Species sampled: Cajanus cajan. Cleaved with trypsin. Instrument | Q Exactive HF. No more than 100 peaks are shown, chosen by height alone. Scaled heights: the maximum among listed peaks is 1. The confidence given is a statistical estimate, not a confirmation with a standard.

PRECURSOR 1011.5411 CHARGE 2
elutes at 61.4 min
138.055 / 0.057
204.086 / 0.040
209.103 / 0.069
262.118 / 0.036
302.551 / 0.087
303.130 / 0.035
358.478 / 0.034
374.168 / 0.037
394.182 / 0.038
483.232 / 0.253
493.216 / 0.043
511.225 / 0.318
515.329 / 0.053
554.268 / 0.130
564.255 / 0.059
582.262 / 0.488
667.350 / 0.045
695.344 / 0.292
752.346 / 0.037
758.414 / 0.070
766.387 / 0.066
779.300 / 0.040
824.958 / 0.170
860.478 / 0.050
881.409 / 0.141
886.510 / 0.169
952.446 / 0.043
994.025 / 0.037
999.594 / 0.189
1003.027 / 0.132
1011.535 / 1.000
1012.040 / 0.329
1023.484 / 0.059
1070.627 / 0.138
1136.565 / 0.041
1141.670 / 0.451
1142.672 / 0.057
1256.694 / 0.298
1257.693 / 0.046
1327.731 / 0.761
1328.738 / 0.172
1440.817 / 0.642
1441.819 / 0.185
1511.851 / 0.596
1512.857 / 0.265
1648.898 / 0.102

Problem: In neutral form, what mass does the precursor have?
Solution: Take the m/z, subtract 1.00728, multiply what remains by 2, and you get 2021.068 Da.

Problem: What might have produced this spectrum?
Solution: TSNAHAIADAAIKNEINLR
How sure: 0.99

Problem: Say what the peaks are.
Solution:
  209.103 internal-AH
  303.130 b(3)
  374.168 b(4)
  394.182 internal-NAHA
  483.232 a(5)
  493.216 b(5)-H2O
  511.225 b(5)
  515.329 y(4)
  554.268 a(6)
  564.255 b(6)-H2O
  582.262 b(6)
  667.350 a(7)
  695.344 b(7)
  758.414 y(6)
  766.387 b(8)
  824.958 y(15) 2+
  860.478 y(16) 2+
  881.409 b(9)
  886.510 y(7)
  952.446 b(10)
  999.594 y(8)
  1003.027 prec-NH3 2+
  1011.535 prec 2+
  1012.040 prec 2+ isotope
  1023.484 b(11)
  1070.627 y(9)
  1136.565 b(12)
  1141.670 y(10)
  1142.672 y(10) isotope
  1256.694 y(11)
  1257.693 y(11) isotope
  1327.731 y(12)
  1328.738 y(12) isotope
  1440.817 y(13)
  1441.819 y(13) isotope
  1511.851 y(14)
  1512.857 y(14) isotope
  1648.898 y(15)

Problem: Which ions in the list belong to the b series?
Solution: b3, b4, b5, b6, b7, b8, b9, b10, b11 and b12.